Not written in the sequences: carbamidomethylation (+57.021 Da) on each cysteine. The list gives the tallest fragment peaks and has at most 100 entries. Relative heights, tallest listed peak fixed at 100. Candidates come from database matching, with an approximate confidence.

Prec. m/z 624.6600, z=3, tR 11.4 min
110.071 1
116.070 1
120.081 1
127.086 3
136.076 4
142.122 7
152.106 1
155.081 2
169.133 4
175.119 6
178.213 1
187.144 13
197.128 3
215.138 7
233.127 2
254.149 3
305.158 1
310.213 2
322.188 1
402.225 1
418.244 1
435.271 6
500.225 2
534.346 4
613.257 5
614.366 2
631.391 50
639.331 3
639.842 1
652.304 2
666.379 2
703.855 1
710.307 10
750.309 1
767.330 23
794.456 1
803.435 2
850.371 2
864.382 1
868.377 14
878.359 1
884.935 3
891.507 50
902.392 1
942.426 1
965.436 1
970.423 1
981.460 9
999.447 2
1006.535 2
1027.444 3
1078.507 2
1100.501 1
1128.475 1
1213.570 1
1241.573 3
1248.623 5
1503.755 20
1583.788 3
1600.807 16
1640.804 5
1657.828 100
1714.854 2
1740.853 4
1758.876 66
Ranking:
1) ITGPPERDDPYPVLFR, probability 99%
Formula: C86H130N22O25; Calculated mass: 1870.9577 Da; Error: +0.2 ppm; Bonds covered: 13 of 15; Stretches of unproven order: R7-D8, P12-V13
Ions assigned:
* 175.119 = y1
* 322.188 = y2
* 435.271 = y3
* 631.391 = y5
* 794.456 = y6
* 891.507 = y7
* 1006.535 = y8
* 639.331 = y10^2
* 703.855 = y11^2
* 1503.755 = y12
* 1600.807 = y13
* 1657.828 = y14
* 1758.876 = y15
* 215.138 = b2
* 981.460 = b9
* 1078.507 = b10
* 1241.573 = b11
* 305.158 = y2-NH3
* 418.244 = y3-NH3
* 614.366 = y5-NH3
* 1583.788 = y13-NH3
* 1640.804 = y14-NH3
* 1740.853 = y15-H2O
* 197.128 = b2-H2O
* 254.149 = b3-H2O
* 187.144 = a2
* 127.086 = internal GP-CO
* 155.081 = internal GP
* 310.213 = internal PVL
* 613.257 = internal PERDD
* 710.307 = internal PPERDD
* 120.081 = imm(F)
* 136.076 = imm(Y)

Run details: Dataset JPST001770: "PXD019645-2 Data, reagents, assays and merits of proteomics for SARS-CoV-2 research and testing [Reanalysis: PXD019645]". The digest was prepared with trypsin. Tandem mass spectra were obtained on Orbitrap Fusion Lumos.